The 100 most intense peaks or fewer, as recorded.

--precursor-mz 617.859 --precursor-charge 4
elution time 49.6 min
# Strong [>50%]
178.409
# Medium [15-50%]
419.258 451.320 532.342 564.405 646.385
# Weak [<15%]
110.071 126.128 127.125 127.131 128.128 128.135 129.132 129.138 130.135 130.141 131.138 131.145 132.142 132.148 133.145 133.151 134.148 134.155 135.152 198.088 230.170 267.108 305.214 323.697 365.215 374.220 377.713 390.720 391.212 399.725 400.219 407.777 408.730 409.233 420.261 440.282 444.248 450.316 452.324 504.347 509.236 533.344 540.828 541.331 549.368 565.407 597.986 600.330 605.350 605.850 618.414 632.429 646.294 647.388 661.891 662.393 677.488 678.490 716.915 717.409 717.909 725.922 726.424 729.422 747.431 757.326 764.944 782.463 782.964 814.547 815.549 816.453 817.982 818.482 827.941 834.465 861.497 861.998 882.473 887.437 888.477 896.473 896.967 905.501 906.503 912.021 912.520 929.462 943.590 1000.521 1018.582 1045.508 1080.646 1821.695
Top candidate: [+304.2071]-NLNTSALQLEHEHLIK[+304.2071]
Estimated confidence: firm
Calculated monoisotopic mass: 2467.4044 Da
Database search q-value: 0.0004
Order taken from the database: none
Peaks accounted for: H immonium (110.071), tag reporter (126.128), tag reporter (127.125), tag reporter (127.131), tag reporter (128.128), tag reporter (128.135), tag reporter (129.132), tag reporter (129.138), tag reporter (130.135), tag reporter (130.141), tag reporter (131.138), tag reporter (131.145), tag reporter (132.142), tag reporter (132.148), tag reporter (133.145), tag reporter (133.151), tag reporter (134.148), tag reporter (134.155), tag reporter (135.152), internal EH (267.108), intact tag (305.214), internal SALQ (400.219), y4 2+ (407.777), b1 (419.258), b1 13C (420.261), y1 (451.320), y1 13C (452.324), a2 (504.347), internal LEHE (509.236), b2 (532.342), b2 13C (533.344), y6 2+ (540.828), y6 2+ 13C (541.331), y2 (564.405), y2 13C (565.407), b13 3+ (597.986), y7 2+ (605.350), y7 2+ 13C (605.850), b3 (646.385), b3 13C (647.388), y8 2+ (661.891), y8 2+ 13C (662.393), y3 (677.488), y3 13C (678.490), y9-H2O 2+ (716.915), y9-NH3 2+ (717.409), y9-NH3 2+ 13C (717.909), y9 2+ (725.922), y9 2+ 13C (726.424), b4-H2O (729.422), b4 (747.431), y10 2+ (782.463), y10 2+ 13C (782.964), y4 (814.547), y4 13C (815.549), b5-H2O (816.453), y11 2+ (817.982), y11 2+ 13C (818.482), b12 2+ (827.941), b5 (834.465), y12 2+ (861.497), y12 2+ 13C (861.998), b6-NH3 (888.477), b13 2+ (896.473), b13 2+ 13C (896.967), b6 (905.501), b6 13C (906.503), y13 2+ (912.021), y13 2+ 13C (912.520), y5 (943.590), b7 (1018.582), y6 (1080.646)

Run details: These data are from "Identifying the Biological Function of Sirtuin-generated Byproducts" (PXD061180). In terms of species, the sample is from Homo sapiens. Sample conditions: strain: HCT116; material: cell lysate; extract: soluble fraction after 48-58 °C heat gradient; multiplexed treatments: water control, O-acetyl-ADP-ribose, ADP-ribose, nicotinamide, NAD, AMP (1 mM each). Digestion enzyme: trypsin. Tandem mass spectra were obtained on Orbitrap Fusion Lumos by means of HCD fragmentation.